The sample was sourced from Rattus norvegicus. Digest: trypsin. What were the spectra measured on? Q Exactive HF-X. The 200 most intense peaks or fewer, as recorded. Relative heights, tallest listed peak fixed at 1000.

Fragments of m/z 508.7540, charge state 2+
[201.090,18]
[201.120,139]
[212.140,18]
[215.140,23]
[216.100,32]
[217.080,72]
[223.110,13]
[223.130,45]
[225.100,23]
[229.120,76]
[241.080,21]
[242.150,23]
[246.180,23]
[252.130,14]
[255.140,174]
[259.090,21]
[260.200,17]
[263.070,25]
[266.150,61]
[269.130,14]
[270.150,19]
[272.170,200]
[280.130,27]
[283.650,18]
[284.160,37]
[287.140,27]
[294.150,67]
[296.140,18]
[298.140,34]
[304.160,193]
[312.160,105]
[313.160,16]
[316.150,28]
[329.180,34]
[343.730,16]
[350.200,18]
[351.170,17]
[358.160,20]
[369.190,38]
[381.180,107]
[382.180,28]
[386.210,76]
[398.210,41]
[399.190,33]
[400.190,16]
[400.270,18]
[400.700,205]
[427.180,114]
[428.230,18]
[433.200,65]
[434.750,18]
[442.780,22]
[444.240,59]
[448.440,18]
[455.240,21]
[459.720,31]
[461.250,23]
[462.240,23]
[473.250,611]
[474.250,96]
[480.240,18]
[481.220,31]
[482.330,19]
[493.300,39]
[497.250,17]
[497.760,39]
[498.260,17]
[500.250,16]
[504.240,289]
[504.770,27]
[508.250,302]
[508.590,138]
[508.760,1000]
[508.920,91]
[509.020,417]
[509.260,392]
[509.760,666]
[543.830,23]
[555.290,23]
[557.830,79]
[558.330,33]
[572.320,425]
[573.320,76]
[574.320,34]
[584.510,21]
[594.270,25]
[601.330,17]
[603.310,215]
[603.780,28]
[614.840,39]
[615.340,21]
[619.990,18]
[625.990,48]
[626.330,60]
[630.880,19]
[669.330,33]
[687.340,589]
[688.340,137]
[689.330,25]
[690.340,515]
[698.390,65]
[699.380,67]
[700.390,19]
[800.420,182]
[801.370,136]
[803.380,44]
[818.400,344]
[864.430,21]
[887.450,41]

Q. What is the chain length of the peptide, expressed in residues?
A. It has 9 residues.

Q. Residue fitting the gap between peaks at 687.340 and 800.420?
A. The gap equals 113.080 and corresponds to leucine or isoleucine (L/I), which has a residue mass of 113.084.

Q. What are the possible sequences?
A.
* ESLDVSNPR [confident, 99%]

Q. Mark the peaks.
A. 217.080 b2, 255.140 y2-NH3, 272.170 y2, 298.140 internal-SLD-H2O, 312.160 b3-H2O, 313.160 b3-H2O iso1, 316.150 internal-SLD, 369.190 y3-NH3, 386.210 y3, 427.180 b4-H2O, 444.240 y8++, 455.240 y4-H2O, 473.250 y4, 474.250 y4 iso1, 555.290 y5-NH3, 572.320 y5, 573.320 y5 iso1, 574.320 y5 iso2, 669.330 y6-H2O, 687.340 y6, 688.340 y6 iso1, 800.420 y7, 887.450 y8

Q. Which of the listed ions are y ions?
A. y2, y3, y4, y5, y6, y7 and y8.